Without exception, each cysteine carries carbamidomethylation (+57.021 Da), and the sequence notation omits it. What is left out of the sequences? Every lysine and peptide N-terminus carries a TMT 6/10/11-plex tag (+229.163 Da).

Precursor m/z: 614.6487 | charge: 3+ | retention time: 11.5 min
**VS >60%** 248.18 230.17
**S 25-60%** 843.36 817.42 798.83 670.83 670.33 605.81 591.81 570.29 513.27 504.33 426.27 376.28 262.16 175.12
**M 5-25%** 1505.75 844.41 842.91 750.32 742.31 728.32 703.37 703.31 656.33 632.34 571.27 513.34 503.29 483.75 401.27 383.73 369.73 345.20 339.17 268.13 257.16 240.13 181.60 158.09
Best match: GRPPESGDNAETQVR - 90%
PTMs: only the fixed ones
Theoretical neutral mass: 1840.9230 Da
Mass error: +0.7 ppm
Explained intensity: 47%
Backbone bonds with an ion: 6 of 14
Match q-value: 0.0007
Protein match: Armadillo-like helical domain containing 4 (Armh4, D3ZYI3)
Precursor neutral mass: 1840.924 Da
Identified fragments: 158.09 (y1-NH3), 175.12 (y1), 230.17 (cleaved tag), 257.16 (y2-NH3), 262.16 (b3-NH3++), 383.73 (b5++), 426.27 (b2-NH3), 503.29 (y4), 513.27 (b8++), 570.29 (b9++), 605.81 (b10++), 632.34 (y5), 670.33 (b11++), 670.83 (b11++ 13C), 703.37 (y6), 817.42 (y7)

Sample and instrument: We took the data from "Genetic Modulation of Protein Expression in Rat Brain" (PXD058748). Source species: Rattus norvegicus. Sample conditions: material: whole brain. enzyme=trypsin. The measurements used Orbitrap Fusion as the mass spectrometer and HCD for fragmentation.